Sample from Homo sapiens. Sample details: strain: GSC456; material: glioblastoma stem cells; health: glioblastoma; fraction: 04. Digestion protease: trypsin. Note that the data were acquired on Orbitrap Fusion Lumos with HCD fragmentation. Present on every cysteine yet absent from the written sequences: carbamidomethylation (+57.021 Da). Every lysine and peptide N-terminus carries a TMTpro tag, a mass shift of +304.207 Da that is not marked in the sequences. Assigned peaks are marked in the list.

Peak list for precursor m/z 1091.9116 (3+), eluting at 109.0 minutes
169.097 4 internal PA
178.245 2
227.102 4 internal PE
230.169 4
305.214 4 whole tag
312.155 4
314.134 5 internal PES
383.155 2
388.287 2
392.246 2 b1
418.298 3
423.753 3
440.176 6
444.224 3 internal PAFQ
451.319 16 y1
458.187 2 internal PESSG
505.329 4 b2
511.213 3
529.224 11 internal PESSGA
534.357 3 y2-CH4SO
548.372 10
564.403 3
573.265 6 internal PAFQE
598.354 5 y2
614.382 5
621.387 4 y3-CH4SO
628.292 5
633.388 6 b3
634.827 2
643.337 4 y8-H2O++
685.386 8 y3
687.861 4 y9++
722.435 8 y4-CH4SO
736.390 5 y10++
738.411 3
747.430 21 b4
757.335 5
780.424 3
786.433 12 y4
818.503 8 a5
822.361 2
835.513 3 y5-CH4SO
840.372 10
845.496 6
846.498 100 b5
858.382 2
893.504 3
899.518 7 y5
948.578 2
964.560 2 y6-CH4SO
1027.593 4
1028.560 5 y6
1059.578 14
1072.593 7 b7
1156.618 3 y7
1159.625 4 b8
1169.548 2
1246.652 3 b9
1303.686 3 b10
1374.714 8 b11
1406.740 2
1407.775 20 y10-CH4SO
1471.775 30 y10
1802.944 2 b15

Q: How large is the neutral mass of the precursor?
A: By the relation M = (m/z − 1.00728) × 3, M is 3272.713 Da.

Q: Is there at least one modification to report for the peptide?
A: Yes, the peptide bears oxidation on M24.

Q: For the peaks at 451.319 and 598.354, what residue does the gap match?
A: The separation is 147.035, consistent with methionine (M) with oxidation at residue mass 147.035.

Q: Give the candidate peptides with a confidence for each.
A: SIQNVPESSGAVETVPAFQEITSM[Oxidation]K
ID confidence: 0.99

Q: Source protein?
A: Nesprin-2 (SYNE2, Q8WXH0), residues 3537 to 3561.